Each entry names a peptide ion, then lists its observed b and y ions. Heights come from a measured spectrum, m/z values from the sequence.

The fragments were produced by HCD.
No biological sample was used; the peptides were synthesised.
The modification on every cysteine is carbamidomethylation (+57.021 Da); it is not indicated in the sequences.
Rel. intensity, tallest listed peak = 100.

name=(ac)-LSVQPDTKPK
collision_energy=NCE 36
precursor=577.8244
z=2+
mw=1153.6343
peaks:
147.113 18 (y1)
243.134 40 (b2)
244.166 36 (y2)
342.202 13 (b3)
343.198 6 (y6^2+)
372.261 8 (y3)
473.308 43 (y4)
500.277 4 (y9^2+)
588.335 15 (y5)
685.388 100 (y6)
783.388 4 (b7)
813.446 7 (y7)
912.515 5 (y8)
999.547 7 (y9)

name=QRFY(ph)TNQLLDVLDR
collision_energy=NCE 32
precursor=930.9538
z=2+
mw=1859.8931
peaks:
175.119 81 (y1)
285.167 6 (b2)
290.146 12 (y2)
403.230 17 (y3)
502.298 100 (y4)
566.253 2 (b8^2+)
617.325 26 (y5)
680.308 3 (b10^2+)
730.409 18 (y6)
776.313 3 (b5)
843.493 14 (y7)
866.925 7 (y13^2+)
971.552 7 (y8)
1085.595 7 (y9)
1186.643 8 (y10)
1244.582 4 (b9)
1359.609 3 (b10)
1429.672 6 (y11)
1571.762 2 (b12)
1576.741 9 (y12)

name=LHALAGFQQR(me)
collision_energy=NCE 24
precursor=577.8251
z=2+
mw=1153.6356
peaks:
189.135 11 (y1)
251.150 73 (b2)
322.187 35 (b3)
435.271 14 (b4)
506.309 21 (b5)
521.283 44 (y9^2+)
592.320 4 (y4)
649.342 32 (y5)
720.379 38 (y6)
833.463 30 (y7)
904.500 100 (y8)

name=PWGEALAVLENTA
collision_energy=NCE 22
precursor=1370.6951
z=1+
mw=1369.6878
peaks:
470.203 11 (b4)
541.241 5 (b5)
547.272 3 (y5)
654.325 24 (b6)
717.378 7 (y7)
725.362 48 (b7)
824.430 100 (b8)
830.462 7 (y8)
901.499 5 (y9)
937.514 60 (b9)
1066.557 64 (b10)
1087.563 7 (y11)
1180.600 30 (b11)
1281.647 55 (b12)

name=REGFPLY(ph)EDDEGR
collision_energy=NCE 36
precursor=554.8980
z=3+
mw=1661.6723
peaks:
175.119 25 (y1)
232.140 15 (y2)
294.150 6 (b5^2+)
343.172 18 (b3)
361.183 20 (y3)
476.210 16 (y4)
490.241 100 (b4)
587.227 17 (y9^2+)
591.237 23 (y5)
700.378 27 (b6)
720.279 21 (y6)
963.309 26 (y7)
1076.393 5 (y8)

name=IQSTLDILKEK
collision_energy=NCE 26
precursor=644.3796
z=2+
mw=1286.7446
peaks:
147.113 4 (y1)
242.150 51 (b2)
276.155 4 (y2)
329.182 8 (b3)
404.250 7 (y3)
517.334 6 (y4)
523.808 8 (y9^2+)
587.838 26 (y10^2+)
630.419 7 (y5)
658.341 4 (b6)
745.445 10 (y6)
858.529 8 (y7)
959.577 14 (y8)
1046.609 100 (y9)
1141.646 2 (b10)
1174.668 3 (y10)

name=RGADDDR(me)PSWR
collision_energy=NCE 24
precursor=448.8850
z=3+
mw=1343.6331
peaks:
175.119 1 (y1)
358.204 7 (y5^2+)
400.194 2 (b4)
400.686 2 (b7^2+)
415.717 48 (y6^2+)
448.230 3 (y3)
449.212 100 (b8^2+)
473.230 5 (y7^2+)
515.221 21 (b5)
545.283 2 (y4)
585.768 2 (b10^2+)
594.773 2 (y10^2+)
630.248 2 (b6)